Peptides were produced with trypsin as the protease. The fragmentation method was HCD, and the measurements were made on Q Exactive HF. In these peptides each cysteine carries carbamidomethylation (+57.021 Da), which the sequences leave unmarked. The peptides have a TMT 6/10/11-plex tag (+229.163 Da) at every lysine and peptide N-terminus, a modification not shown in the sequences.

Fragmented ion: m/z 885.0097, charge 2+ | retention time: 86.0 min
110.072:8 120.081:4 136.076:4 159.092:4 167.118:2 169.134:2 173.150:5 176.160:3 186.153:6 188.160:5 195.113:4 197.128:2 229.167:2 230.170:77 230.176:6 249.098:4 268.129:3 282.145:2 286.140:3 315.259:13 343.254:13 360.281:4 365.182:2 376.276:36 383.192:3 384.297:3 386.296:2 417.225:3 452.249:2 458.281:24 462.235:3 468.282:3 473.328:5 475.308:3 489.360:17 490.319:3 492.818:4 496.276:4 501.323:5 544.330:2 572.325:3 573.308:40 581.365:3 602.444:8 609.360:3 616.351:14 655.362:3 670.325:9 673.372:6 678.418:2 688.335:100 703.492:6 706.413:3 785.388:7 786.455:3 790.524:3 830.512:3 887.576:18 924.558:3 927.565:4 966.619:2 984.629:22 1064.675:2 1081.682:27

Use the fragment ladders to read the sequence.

Charge 2+ and m/z 885.0097 put the neutral mass of the precursor at 1768.005 Da.

Series: y; read from: C-terminus; start: water plus a proton (19.018):
y1 376.276: +357.258 = K(+229.16)
y2 489.360: +113.084 = L/I
y3 602.444: +113.084 = L/I
y4 703.492: +101.048 = T
y5 790.524: +87.032 = S
y6 887.576: +97.052 = P
y7 984.629: +97.053 = P
y8 1081.682: +97.053 = P
Delta mass, final y ion to intact peptide (MH+): 687.33 = an unread stretch

b series, read from the N-terminus, starting from a proton (1.007):
b1 343.254: +342.247 = L/I with the terminal +229.16
b2 458.281: +115.027 = D
b3 573.308: +115.027 = D
b4 688.335: +115.027 = D
b5 785.388: +97.053 = P

Match = LDDDPPPSTLLK, mass (calc.) = 1768.002 Da. The mass differences alone cannot distinguish L from I.

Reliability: very strong, 99%
Marked peaks: y1 +K at 376.276, y2 +L at 489.360, y3 +L at 602.444, y4 +T at 703.492, y5 +S at 790.524, y6 +P at 887.576, y7 +P at 984.629, y7++ at 492.818, y8 +P at 1081.682, b1 +L at 343.254, b2 +D at 458.281, b3 +D at 573.308, b4 +D at 688.335, b5 +P at 785.388, y7-H2O at 966.619, b4-H2O at 670.325, a1 at 315.259, PP-CO internal at 167.118, PP internal at 195.113, PST-H2O internal at 268.129, PPS internal at 282.145, PST internal at 286.140, PPST internal at 383.192, PPSTL internal at 496.276, PPSTLL internal at 609.360, whole tag at 230.170